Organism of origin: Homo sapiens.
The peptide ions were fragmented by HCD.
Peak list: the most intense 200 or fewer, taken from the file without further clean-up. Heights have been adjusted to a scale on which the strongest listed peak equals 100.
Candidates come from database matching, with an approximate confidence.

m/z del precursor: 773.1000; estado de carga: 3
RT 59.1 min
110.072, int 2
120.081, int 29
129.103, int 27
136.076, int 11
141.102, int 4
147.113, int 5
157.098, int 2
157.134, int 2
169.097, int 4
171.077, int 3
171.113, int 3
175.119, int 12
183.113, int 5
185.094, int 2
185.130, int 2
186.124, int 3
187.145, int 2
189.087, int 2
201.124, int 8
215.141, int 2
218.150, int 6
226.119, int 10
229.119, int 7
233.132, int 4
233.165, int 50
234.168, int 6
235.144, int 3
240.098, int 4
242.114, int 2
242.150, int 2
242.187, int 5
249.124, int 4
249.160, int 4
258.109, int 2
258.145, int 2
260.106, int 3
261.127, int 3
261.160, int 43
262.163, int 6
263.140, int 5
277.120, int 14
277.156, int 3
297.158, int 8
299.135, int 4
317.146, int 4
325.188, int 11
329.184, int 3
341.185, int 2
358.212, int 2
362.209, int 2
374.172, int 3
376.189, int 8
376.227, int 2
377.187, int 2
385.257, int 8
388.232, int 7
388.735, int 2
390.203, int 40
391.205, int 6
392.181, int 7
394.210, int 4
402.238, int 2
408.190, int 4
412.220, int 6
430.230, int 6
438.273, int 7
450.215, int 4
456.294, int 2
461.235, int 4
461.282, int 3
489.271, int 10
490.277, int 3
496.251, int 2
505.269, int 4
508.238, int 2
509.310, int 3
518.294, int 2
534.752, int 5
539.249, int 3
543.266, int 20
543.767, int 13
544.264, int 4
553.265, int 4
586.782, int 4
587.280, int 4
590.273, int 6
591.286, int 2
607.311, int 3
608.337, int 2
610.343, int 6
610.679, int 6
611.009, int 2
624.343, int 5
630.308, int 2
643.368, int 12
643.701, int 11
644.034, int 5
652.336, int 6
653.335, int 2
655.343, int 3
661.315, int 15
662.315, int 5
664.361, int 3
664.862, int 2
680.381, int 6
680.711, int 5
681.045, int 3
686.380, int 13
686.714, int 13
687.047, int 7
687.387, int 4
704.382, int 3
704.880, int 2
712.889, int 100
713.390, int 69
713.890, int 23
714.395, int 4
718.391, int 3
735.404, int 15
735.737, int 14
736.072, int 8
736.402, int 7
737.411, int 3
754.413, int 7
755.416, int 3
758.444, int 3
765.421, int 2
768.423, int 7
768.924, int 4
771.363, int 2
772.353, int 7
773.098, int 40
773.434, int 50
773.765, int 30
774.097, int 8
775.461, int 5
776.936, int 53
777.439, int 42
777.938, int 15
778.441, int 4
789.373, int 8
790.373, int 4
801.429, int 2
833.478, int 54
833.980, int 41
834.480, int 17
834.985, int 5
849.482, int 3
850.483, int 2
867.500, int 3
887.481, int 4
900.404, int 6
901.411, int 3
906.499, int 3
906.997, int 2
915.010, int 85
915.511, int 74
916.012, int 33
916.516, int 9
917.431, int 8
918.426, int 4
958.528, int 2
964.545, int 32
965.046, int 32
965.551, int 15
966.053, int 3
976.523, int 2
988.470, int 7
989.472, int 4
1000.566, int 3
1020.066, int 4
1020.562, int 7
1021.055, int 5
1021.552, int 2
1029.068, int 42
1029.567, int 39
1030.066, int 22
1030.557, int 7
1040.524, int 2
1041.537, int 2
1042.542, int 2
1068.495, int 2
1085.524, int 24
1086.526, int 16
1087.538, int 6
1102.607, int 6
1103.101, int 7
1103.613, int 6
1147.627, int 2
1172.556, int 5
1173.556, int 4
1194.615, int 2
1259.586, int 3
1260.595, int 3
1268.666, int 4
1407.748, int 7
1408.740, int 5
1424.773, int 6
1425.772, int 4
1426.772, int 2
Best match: LFEVYLKPYFLEAYRPIR, 0.99
PTMs: none
Chemical formula: C115H169N25O26
Share of listed intensity explained: 75%
Backbone bonds with an ion: 11 of 17
Protein match: Transitional endoplasmic reticulum ATPase (VCP, P55072)
Organism: Homo sapiens
Observed mass: 2316.278 Da
Order not shown by the fragments: Y9-E12, A13-R15, P16-I17
Fragment ions:
mz,ion
175.119,y1
385.257,y3
775.461,y6
388.232,y6^2+
664.361,y10^2+
1424.773,y11
712.889,y11^2+
776.936,y12^2+
833.478,y13^2+
915.010,y14^2+
964.545,y15^2+
643.368,y15^3+
1029.068,y16^2+
686.380,y16^3+
1102.607,y17^2+
735.404,y17^3+
261.160,b2
390.203,b3
489.271,b4
652.336,b5
765.421,b6
887.481,y7-NH3
1000.566,y8-NH3
1147.627,y9-NH3
1407.748,y11-NH3
704.382,y11-NH3^2+
768.423,y12-NH3^2+
906.499,y14-NH3^2+
1020.066,y16-H2O^2+
1020.562,y16-NH3^2+
233.165,a2
362.209,a3
624.343,a5
773.098,prec^3+
201.124,internal EV-CO
229.119,internal EV
235.144,internal VY-CO
242.187,internal LK
249.124,internal FE-CO
249.160,internal YL-CO
263.140,internal VY
277.120,internal FE
277.156,internal YL
374.172,internal EVY-H2O
376.189,internal FEV
392.181,internal EVY
408.190,internal PYF
505.269,internal EVYL
539.249,internal FEVY
553.265,internal YFLE
120.081,imm F
136.076,imm Y
234.168,a2 M+1
262.163,b2 M+1
388.735,y6^2+ M+1
391.205,b3 M+1
490.277,b4 M+1
643.701,y15^3+ M+1
644.034,y15^3+ M+2
653.335,b5 M+1
664.862,y10^2+ M+1
686.714,y16^3+ M+1
687.047,y16^3+ M+2
687.387,y16^3+ M+3
704.880,y11-NH3^2+ M+1
713.390,y11^2+ M+1
713.890,y11^2+ M+2
714.395,y11^2+ M+3
735.737,y17^3+ M+1
736.072,y17^3+ M+2
736.402,y17^3+ M+3
768.924,y12-NH3^2+ M+1
773.434,prec^3+ M+1
773.765,prec^3+ M+2
774.097,prec^3+ M+3
777.439,y12^2+ M+1
777.938,y12^2+ M+2
778.441,y12^2+ M+3
833.980,y13^2+ M+1
834.480,y13^2+ M+2
834.985,y13^2+ M+3
906.997,y14-NH3^2+ M+1
915.511,y14^2+ M+1
916.012,y14^2+ M+2
916.516,y14^2+ M+3
965.046,y15^2+ M+1
965.551,y15^2+ M+2
966.053,y15^2+ M+3
1029.567,y16^2+ M+1
1030.066,y16^2+ M+2
1103.101,y17^2+ M+1
1408.740,y11-NH3 M+1
1425.772,y11 M+1
1426.772,y11 M+2